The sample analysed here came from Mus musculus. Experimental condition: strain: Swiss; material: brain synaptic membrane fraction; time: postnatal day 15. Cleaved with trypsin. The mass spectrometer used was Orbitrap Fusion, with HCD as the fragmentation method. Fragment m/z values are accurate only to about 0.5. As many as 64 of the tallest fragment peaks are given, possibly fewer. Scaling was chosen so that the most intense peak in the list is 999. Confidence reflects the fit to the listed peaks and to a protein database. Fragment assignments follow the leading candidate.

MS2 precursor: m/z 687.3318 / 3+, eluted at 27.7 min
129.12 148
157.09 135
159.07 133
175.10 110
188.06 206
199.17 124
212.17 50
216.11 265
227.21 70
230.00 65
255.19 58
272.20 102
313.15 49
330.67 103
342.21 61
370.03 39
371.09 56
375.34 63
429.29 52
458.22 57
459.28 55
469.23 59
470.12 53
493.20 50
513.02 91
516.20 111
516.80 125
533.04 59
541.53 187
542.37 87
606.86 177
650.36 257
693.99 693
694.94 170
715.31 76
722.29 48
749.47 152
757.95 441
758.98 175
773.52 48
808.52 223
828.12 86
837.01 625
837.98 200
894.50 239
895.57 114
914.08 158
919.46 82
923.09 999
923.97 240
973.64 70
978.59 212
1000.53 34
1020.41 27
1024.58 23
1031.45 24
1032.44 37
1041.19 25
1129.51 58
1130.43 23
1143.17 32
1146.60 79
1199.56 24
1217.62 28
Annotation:
y1 +R	175.10
y2 +P	272.20
y9	1024.58
y9(2+)	513.02
y10(2+) +G	541.53
y11(2+) +M	606.86
y12(2+) +S	650.36
y13(2+) +S	693.99
y14(2+) +Q	757.95
y15(2+) +T	808.52
y16(2+) +G	837.01
y17(2+) +N[+0.9840]	894.50
y18(2+) +G	923.09
y19(2+) +T	973.64
b2 +NT	216.11
y1-18	157.09
y8-18	919.46
y16-18(2+)	828.12
y18-18(2+)	914.08
b2-17	199.17
b4-17	371.09
a2	188.06
Proposed sequence: NTGN[+0.9840]GTQSSMGSPLTRPTPR [strong]
Modifications: deamidation on N4 | Chemical formula: C82H138N28O32S | Precursor error: -0.8 ppm | Matched intensity: 61% | Species: Mus musculus | Observed mass: 2058.974 Da